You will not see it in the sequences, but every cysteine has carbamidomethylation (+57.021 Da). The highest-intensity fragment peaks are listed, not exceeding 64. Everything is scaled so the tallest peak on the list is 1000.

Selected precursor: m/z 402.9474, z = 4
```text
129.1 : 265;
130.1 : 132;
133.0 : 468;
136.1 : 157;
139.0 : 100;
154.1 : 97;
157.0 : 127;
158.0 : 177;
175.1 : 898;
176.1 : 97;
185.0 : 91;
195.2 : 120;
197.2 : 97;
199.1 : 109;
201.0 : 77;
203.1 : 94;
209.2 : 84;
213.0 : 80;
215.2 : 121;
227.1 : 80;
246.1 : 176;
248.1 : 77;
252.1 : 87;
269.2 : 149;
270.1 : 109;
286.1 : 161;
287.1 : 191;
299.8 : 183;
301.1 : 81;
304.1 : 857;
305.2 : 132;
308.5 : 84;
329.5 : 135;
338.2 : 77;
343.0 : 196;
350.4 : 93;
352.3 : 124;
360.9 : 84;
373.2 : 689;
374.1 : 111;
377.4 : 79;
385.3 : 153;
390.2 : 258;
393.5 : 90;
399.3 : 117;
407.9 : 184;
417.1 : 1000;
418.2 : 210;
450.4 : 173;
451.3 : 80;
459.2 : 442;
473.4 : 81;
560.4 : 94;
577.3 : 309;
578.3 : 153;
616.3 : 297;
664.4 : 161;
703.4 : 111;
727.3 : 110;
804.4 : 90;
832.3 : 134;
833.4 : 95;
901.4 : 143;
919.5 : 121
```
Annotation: 175.1 is y1 | 304.1 is y2 | 417.1 is y3 | 209.2 is y3^2 | 577.3 is y4 | 664.4 is y5 | 727.3 is y12^2 | 373.2 is b3 | 616.3 is b5 | 703.4 is b6 | 352.3 is b6^2 | 832.3 is b7 | 158.0 is y1-NH3 | 286.1 is y2-H2O | 287.1 is y2-NH3 | 399.3 is y3-H2O | 129.1 is a1 | 374.1 is b3 isotope | 418.2 is y3 isotope | 578.3 is y4 isotope
Suggested sequence: RTDKDSEISCLER
Certainty: 0.99
Formula: C63H109N21O26S | Calculated mass: 1607.7573 Da | Backbone bonds with an ion: 10 of 12 | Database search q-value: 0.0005 | Precursor neutral mass: 1607.760 Da | Residues whose order the peaks leave open: T2-D3, K4-D5

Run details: Organism of origin: Sus scrofa domesticus. Digestion of the proteins employed trypsin. Which instrument and fragmentation? Orbitrap Fusion and HCD. Low-resolution MS/MS; allow 0.5 m/z on fragment masses.